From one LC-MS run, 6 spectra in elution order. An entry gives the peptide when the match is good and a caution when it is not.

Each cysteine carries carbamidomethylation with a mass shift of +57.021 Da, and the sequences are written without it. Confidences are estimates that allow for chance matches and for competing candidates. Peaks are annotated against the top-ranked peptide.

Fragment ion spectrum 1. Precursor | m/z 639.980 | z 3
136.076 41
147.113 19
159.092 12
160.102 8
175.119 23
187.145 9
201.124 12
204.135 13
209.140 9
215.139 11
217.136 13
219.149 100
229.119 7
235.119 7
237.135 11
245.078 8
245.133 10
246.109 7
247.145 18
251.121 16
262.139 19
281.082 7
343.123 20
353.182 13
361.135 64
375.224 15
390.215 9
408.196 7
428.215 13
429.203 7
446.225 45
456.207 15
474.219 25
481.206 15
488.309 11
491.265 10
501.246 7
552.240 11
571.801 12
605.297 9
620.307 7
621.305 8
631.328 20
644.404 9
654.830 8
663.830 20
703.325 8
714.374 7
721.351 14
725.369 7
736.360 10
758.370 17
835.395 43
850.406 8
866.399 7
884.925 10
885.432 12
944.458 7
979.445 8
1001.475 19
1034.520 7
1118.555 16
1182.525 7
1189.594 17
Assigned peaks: 147.113 (y1) | 262.139 (y2) | 375.224 (y3) | 488.309 (y4) | 644.404 (y6) | 1118.555 (y10) | 1189.594 (y11) | 663.830 (y12++) | 835.395 (y15++) | 884.925 (y16++) | 247.145 (b2) | 654.830 (y12-H2O++) | 219.149 (a2) | 481.206 (internal-DEVH) | 885.432 (y16++ isotope)
Sequences that fit:
1. FVDEVHAGQECGVLLDK selected as M+2 [firm]
Modified residues: only the fixed ones
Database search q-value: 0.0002
Source protein: Alanine--tRNA ligase (PSYICH_LOCUS14923, A0A9P0DFT0)

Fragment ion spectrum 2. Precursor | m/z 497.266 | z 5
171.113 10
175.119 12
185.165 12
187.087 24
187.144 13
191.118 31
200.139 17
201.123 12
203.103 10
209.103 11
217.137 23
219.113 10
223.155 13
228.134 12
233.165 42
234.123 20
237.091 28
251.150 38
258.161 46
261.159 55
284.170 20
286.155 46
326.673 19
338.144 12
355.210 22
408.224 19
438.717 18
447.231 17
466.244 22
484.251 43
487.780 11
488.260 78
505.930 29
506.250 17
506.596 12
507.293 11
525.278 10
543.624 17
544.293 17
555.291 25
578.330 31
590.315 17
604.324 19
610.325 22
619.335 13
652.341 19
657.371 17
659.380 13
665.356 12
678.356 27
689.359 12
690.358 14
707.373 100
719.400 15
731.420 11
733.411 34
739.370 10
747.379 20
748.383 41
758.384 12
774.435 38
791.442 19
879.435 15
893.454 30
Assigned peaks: 284.170 (y2) | 355.210 (y3) | 484.251 (y4) | 555.291 (y5) | 652.341 (y6) | 326.673 (y6++) | 739.370 (y7) | 251.150 (b2) | 525.278 (b9++) | 758.384 (b13++) | 505.930 (b13+++) | 543.624 (b14+++) | 610.325 (b16+++) | 466.244 (y4-H2O) | 707.373 (y13-H2O++) | 223.155 (a2) | 338.144 (internal-EAH)
Sequences that fit:
1. LHTLGHYLNLESHIISPAEAHK selected as M+2 [good]
Modified residues: none
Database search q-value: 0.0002
Source protein: Sarcosine dehydrogenase (PSYICH_LOCUS4877, A0A9P0GBV2)

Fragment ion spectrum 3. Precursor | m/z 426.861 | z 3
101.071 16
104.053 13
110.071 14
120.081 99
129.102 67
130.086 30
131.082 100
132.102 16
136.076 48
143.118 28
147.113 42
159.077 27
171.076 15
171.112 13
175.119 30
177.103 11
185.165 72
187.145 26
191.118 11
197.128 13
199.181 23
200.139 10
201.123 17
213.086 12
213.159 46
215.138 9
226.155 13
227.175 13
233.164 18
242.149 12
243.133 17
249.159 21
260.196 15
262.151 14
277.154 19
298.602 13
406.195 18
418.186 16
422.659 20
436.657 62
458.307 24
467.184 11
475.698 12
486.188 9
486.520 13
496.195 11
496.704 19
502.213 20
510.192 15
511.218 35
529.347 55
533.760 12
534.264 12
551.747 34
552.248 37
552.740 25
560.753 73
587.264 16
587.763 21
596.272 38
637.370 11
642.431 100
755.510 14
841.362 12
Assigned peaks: 147.113 (y1) | 260.196 (y2) | 502.213 (y8++) | 510.192 (b8++) | 129.102 (y1-H2O) | 130.086 (y1-NH3) | 436.657 (b7-H2O++) | 120.081 (F immonium)
Sequences that fit:
1. KFADENFELK and a calcium ion in place of two protons (+37.947 Da), position not fixed by the fragments [speculative]

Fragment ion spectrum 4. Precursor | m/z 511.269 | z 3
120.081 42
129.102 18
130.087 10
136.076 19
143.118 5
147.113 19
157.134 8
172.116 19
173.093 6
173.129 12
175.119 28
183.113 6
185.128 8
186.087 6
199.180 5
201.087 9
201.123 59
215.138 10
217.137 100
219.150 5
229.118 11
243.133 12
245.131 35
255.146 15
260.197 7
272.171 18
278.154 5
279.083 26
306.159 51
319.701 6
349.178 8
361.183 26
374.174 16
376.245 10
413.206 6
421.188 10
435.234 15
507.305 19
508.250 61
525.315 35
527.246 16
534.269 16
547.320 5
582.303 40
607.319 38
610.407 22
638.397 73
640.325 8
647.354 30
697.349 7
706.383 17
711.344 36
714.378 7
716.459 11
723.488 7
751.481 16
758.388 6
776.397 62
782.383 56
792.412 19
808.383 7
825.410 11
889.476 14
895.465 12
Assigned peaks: 175.119 (y1) | 361.183 (y3) | 508.250 (y4) | 607.319 (y5) | 706.383 (y6) | 413.206 (b4) | 527.246 (b5) | 640.325 (b6) | 697.349 (b7) | 825.410 (b8) | 808.383 (b8-NH3) | 120.081 (F immonium)
Sequences that fit:
1. SPVENLGQVVFGER selected as M+1 [firm]
Modified residues: none
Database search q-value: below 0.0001
Source protein: Transmembrane 9 superfamily member (PSYICH_LOCUS4068, A0A9P0CN25)

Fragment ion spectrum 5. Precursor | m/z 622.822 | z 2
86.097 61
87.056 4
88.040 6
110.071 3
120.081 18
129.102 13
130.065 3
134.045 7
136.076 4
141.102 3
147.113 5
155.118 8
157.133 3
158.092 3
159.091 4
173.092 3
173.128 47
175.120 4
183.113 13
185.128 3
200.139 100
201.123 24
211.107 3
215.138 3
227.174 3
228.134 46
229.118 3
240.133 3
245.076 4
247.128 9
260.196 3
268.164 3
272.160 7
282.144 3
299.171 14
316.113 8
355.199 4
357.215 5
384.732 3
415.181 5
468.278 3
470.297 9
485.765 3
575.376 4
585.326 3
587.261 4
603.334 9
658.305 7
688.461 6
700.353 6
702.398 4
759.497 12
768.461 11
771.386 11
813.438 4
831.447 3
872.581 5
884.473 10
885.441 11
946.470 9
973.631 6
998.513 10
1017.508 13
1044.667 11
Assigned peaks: 134.045 (y1) | 247.128 (y2) | 603.334 (y5) | 702.398 (y6) | 831.447 (y7) | 946.470 (y8) | 1017.508 (y9) | 228.134 (b2) | 299.171 (b3) | 998.513 (b9) | 229.118 (y2-H2O) | 585.326 (y5-H2O) | 813.438 (y7-H2O) | 211.107 (b2-NH3) | 282.144 (b3-NH3) | 87.056 (a1) | 200.139 (a2) | 157.133 (internal-LA-CO) | 185.128 (internal-LA) | 227.174 (internal-LL) | 245.076 (internal-DE) | 316.113 (internal-ADE) | 357.215 (internal-EVK) | 415.181 (internal-ADEV) | 470.297 (internal-KDLL) | 86.097 (L/I immonium) | 88.040 (D immonium)
Sequences that fit:
1. NLADEVKDLLD [firm]
Modified residues: none
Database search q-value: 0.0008
Source protein: Myosin heavy chain, muscle (PSYICH_LOCUS1747, A0A9P0CBR1)

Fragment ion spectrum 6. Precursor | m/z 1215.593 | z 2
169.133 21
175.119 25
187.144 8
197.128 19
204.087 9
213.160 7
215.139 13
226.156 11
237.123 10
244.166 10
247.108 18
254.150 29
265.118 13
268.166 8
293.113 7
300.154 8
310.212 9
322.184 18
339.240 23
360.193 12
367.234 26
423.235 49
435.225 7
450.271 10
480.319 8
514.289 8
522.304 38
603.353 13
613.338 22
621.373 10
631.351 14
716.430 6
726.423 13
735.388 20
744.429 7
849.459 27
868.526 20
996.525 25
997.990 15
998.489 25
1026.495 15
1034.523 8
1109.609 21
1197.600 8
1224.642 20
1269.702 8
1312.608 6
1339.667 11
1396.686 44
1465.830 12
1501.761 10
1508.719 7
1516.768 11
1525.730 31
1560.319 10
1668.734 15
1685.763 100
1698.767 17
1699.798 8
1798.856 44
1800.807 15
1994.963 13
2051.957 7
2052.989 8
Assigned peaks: 175.119 (y1) | 322.184 (y2) | 423.235 (y3) | 522.304 (y4) | 621.373 (y5) | 849.459 (y7) | 996.525 (y8) | 1109.609 (y9) | 1224.642 (y10) | 1339.667 (y11) | 1396.686 (y12) | 1525.730 (y13) | 1685.763 (y14) | 1798.856 (y15) | 1994.963 (y17) | 997.990 (y17++) | 1026.495 (y18++) | 265.118 (b2) | 435.225 (b4) | 631.351 (b6) | 744.429 (b7) | 1668.734 (y14-NH3) | 247.108 (b2-H2O) | 360.193 (b3-H2O) | 613.338 (b6-H2O) | 726.423 (b7-H2O) | 237.123 (a2) | 603.353 (a6) | 716.430 (a7) | 169.133 (internal-PV-CO) | 187.144 (internal-TL-CO) | 197.128 (internal-PV) | 213.160 (internal-VI) | 215.139 (internal-TL) | 254.150 (internal-GPV) | 268.166 (internal-LGP) | 310.212 (internal-PVI) | 367.234 (internal-LGPV) | 998.489 (y17++ isotope)
Sequences that fit:
1. YTLGPVICEGDDLFNNVVTFR selected as M+1 [firm]
Modified residues: only the fixed ones
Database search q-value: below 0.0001
Source protein: Neurexin-4 (PSYICH_LOCUS3388, A0A9P0CL03)

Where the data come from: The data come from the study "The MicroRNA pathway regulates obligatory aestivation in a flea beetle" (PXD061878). The origin of the sample is Psylliodes chrysocephalus. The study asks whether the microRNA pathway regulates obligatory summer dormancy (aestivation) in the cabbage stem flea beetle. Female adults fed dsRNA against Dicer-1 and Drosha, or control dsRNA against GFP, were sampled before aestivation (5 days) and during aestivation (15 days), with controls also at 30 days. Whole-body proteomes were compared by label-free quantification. Digestion of the proteins employed trypsin. Note that the data were acquired on Q Exactive with HCD fragmentation.